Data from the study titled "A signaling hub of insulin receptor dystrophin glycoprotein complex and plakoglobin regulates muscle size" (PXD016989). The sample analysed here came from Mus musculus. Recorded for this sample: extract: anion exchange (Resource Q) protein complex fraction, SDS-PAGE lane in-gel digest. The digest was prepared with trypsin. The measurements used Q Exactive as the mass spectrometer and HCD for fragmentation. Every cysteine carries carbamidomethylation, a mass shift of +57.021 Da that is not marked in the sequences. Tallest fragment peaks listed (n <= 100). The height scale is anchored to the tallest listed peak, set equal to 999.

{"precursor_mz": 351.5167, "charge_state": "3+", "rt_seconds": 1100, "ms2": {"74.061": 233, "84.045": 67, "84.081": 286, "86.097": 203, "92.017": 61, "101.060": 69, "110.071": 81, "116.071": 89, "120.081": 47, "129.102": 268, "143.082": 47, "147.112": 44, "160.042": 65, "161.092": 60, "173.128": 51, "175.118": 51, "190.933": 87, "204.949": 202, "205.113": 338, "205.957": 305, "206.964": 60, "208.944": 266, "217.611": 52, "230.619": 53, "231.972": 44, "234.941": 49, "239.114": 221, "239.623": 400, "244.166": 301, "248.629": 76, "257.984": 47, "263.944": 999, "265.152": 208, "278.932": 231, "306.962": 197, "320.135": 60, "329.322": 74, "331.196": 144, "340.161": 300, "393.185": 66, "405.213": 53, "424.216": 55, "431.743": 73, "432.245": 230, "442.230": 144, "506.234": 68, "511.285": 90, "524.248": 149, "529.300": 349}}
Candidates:
1. THTPSPTSPK - 99%
Modifications: none | Calculated monoisotopic mass: 1051.5298 Da | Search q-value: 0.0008 | Organism: Mus musculus | Order not fixed by the main ion series: T1-H2, P4-S5
Fragment ions: 147.112 [y1+] | 74.061 [y1++] | 244.166 [y2+] | 331.196 [y3+] | 432.245 [y4+] | 529.300 [y5+] | 265.152 [y5++] | 239.114 [b2+] | 340.161 [b3+] | 524.248 [b5+] | 129.102 [y1-H2O+] | 511.285 [y5-H2O+] | 506.234 [b5-H2O+] | 84.081 [Imm-K-NH3] | 110.071 [Imm-H]